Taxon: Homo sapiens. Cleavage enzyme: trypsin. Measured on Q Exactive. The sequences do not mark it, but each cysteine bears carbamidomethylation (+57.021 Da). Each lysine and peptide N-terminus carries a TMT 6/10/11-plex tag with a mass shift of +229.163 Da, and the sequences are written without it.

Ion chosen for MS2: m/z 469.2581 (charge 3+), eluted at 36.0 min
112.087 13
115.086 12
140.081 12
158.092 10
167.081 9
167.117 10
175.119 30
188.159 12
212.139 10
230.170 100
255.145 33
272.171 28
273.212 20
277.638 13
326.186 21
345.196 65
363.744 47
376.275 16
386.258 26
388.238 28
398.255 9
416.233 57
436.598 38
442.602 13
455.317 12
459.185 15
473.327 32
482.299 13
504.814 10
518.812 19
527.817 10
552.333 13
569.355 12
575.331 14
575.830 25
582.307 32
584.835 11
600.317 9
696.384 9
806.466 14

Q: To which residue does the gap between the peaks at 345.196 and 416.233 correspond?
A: Delta = 71.037; match: alanine (A) (residue mass 71.037).

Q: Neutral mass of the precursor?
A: M = (m/z − 1.00728) × 3 = 1404.752 Da.

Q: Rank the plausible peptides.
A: DAPS[+79.9663]PKPR
Estimated probability: 99%

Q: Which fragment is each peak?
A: 230.170 -> whole tag, 345.196 -> b_1, 416.233 -> b_2, 363.744 -> y_4++, 436.598 -> prec-H3PO4+++, 255.145 -> y_2-NH3, 582.307 -> b_4-H3PO4, 175.119 -> y_1, 388.238 -> a_2, 272.171 -> y_2, 518.812 -> b_6-H3PO4++, 112.087 -> immonium R-NH3, 482.299 -> y_7-H3PO4++, 455.317 -> PK internal, 158.092 -> y_1-NH3, 398.255 -> y_5-H3PO4++

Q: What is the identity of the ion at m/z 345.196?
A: Peak at m/z 345.196, assigned b_1: the first residue (D), charge 1+.